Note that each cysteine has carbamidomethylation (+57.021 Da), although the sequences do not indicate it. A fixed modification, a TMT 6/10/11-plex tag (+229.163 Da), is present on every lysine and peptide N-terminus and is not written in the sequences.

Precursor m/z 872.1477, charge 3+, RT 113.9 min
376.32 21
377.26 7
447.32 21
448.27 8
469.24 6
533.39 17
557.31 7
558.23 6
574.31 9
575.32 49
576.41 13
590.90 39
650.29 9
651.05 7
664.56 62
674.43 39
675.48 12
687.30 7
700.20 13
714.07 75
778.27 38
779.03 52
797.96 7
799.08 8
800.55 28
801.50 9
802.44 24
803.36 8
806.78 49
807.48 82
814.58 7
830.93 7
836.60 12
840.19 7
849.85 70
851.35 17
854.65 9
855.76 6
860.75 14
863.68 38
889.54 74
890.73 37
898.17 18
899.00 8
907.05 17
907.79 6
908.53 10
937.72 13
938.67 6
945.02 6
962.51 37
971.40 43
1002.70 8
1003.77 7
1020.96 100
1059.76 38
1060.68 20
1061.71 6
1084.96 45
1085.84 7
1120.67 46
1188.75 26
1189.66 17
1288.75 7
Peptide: GGTELLHQDFVEGISQVQAK
Estimated probability: 99%
Runners-up: n/a
Formula: C110[13C]8H190N28[15N]2O36 | Mass error: +1.7 ppm | Intensity explained: 70% | Backbone bonds with an ion: 16 of 19 | Precursor neutral mass: 2613.421 Da | Residues whose order the peaks leave open: G1-E4
Fragment annotation:
- 376.32: y1
- 447.32: y2
- 575.32: y3
- 674.43: y4
- 802.44: y5
- 889.54: y6
- 1002.70: y7
- 1059.76: y8
- 1188.75: y9
- 574.31: b4
- 687.30: b5
- 800.55: b6
- 937.72: b7
- 469.24: b7^2
- 533.39: b8^2
- 590.90: b9^2
- 664.56: b10^2
- 714.07: b11^2
- 778.27: b12^2
- 806.78: b13^2
- 863.68: b14^2
- 907.05: b15^2
- 971.40: b16^2
- 1084.96: b18^2
- 797.96: b13-H2O^2
- 854.65: b14-H2O^2
- 898.17: b15-H2O^2
- 1020.96: y16^2 or b17^2
- 377.26: y1+i
- 448.27: y2+i
- 576.41: y3+i
- 675.48: y4+i
- 801.50: b6+i
- 803.36: y5+i
- 890.73: y6+i
- 938.67: b7+i
- 1060.68: y8+i
- 1189.66: y9+i

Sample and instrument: Organism(s): Paratrimastix pyriformis. Sample details: material: cells; tmt channels: differential centrifugation subcellular fractions (LOPIT). The proteins had been digested by trypsin. Tandem mass spectra were obtained on Orbitrap Fusion by means of CID fragmentation. Fragments were measured at unit resolution, so match them within 0.5 m/z.